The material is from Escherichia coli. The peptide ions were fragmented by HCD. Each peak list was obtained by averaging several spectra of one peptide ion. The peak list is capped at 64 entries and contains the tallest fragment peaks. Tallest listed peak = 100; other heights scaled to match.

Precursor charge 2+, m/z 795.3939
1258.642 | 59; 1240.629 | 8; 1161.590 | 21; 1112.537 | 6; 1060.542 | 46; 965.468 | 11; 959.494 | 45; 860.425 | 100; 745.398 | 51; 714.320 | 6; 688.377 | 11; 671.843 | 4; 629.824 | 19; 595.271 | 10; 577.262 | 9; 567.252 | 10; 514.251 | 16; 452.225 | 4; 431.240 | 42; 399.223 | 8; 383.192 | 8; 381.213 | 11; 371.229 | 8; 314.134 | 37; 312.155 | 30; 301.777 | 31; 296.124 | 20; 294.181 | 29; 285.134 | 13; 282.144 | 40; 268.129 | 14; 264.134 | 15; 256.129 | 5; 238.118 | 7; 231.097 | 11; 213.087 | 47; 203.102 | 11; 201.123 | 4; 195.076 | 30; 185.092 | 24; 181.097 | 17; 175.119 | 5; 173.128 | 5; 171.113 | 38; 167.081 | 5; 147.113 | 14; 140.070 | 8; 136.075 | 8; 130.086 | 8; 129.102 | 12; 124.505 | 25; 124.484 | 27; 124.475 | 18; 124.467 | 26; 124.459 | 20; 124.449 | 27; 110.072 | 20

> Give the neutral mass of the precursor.
The calculation (m/z − 1.00728) × 2 returns 1588.773 Da.

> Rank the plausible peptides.
ETTPTTVN(deam)GGTVHFK (0.99)

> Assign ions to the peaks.
860.425: y8
1258.642: y12
745.398: y7
213.087: b2-H2O
1060.542: y10
959.494: y9
431.240: y3
314.134: b3-H2O
294.181: y2
1161.590: y11
110.072: imm(H)
629.824: y12^2
514.251: PTTVN(deam) internal
147.113: y1
285.134: HF internal
129.102: y1-H2O
203.102: a2
231.097: b2
688.377: y6
1240.629: y12-H2O
130.086: y1-NH3
399.223: PTTV internal
173.128: TV-CO internal
201.123: TV internal

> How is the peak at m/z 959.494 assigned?
The peak at m/z 959.494 is y9: the last 9 residues (VNGGTVHFK), charge 1+.

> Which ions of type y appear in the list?
y1, y2, y3, y6, y7, y8, y9, y10, y11 and y12.